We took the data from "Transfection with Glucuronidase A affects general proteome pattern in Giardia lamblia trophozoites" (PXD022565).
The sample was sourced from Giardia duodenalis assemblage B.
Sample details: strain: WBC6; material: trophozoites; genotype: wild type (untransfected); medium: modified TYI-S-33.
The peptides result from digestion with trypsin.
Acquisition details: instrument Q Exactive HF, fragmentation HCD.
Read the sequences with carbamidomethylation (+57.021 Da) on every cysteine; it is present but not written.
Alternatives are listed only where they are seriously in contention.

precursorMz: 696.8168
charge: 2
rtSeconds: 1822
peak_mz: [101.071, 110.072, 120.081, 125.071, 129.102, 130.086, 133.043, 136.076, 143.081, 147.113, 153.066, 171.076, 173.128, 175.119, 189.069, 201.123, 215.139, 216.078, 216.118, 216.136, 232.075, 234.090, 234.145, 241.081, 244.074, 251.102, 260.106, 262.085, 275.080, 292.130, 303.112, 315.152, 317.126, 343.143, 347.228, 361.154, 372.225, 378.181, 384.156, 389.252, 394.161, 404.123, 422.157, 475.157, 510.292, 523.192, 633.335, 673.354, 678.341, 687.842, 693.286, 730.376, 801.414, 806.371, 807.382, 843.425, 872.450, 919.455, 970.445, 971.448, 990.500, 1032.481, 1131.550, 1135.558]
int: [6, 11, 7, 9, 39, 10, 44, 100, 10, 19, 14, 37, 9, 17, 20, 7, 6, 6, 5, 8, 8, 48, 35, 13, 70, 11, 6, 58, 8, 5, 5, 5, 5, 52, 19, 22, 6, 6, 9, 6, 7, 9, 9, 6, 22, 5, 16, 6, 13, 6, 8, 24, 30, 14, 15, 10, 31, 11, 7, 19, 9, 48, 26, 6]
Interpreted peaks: 147.113 = y1, 234.145 = y2, 347.228 = y3, 510.292 = y4, 673.354 = y5, 730.376 = y6, 801.414 = y7, 872.450 = y8, 1032.481 = y9, 1131.550 = y10, 262.085 = b2, 361.154 = b3, 129.102 = y1-H2O, 130.086 = y1-NH3, 216.136 = y2-H2O, 244.074 = b2-H2O, 343.143 = b3-H2O, 133.043 = a1, 234.090 = a2, 143.081 = int. AA, 173.128 = int. TV-CO, 201.123 = int. TV, 232.075 = int. CA, 260.106 = int. VC, 292.130 = int. AGY, 303.112 = int. CAA, 384.156 = int. GYY, 136.076 = immonium Y
Possible identities:
1. CTVCAAGYYLSK (99%)
Modifications: only the fixed ones
Precursor error: -1.7 ppm
Intensity explained: 68%
Bonds covered: 10 of 11
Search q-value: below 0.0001
Precursor neutral mass: 1391.619 Da
Stretches of unproven order: C1-T2